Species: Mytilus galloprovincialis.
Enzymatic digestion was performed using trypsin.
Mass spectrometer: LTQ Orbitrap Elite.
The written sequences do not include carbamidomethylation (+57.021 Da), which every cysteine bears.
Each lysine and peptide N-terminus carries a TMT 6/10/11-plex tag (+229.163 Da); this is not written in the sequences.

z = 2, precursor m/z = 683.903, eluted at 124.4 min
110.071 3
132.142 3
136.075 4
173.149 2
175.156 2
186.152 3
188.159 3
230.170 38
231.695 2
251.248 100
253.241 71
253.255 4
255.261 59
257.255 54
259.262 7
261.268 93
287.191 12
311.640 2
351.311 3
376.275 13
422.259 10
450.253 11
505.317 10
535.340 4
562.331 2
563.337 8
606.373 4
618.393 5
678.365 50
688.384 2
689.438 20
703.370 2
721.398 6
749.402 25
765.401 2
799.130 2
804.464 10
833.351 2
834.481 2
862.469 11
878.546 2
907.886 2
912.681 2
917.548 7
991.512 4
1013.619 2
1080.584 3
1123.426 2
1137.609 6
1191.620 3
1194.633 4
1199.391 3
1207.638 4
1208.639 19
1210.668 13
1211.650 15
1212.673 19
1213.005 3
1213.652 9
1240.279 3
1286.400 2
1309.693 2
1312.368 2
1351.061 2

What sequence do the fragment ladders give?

Precursor: m/z 683.903; charge: 2+; neutral mass: 1365.791 Da.

y fragments, read from the C-terminus, starting with one water and one proton (19.018):
y1 376.275: +357.257 = K(+229.16)
y2 505.317: +129.042 = E
y4 689.438: +184.121 = tentatively A + L/I, order unknown
y5 804.464: +115.026 = D
y6 917.548: +113.084 = L/I
From the last y ion to the intact peptide (MH+): 449.25 = tentatively G + Y, after taking off the terminal +229.16, order unknown

In the b series, reading runs from the N-terminus and begins at a proton (1.007):
b1 287.191: +286.184 = G with the terminal +229.16
b2 450.253: +163.062 = Y
b3 563.337: +113.084 = L/I
b4 678.365: +115.028 = D
b5 749.402: +71.037 = A
From: last b ion; to: whole peptide (MH+ - H2O); difference: 599.39 = a gap (residues unknown)

Given the precursor mass, the b ion at 749.402 and the y ion at 505.317 break bonds that are 113.09 apart: L/I

We match the spectrum to GYLDAIEK, calculated mass 1365.791 Da. Note that the steps do not separate L from I.

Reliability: 0.99
Ion assignments: immonium Y 136.08 | cleaved tag 230.17 | b1 287.19 | y1 376.28 | a2 422.26 | b2 450.25 | y2 505.32 | a3 535.34 | b3 563.34 | b4 678.37 | y4 689.44 | b5 749.40 | y5 804.46 | y6 917.55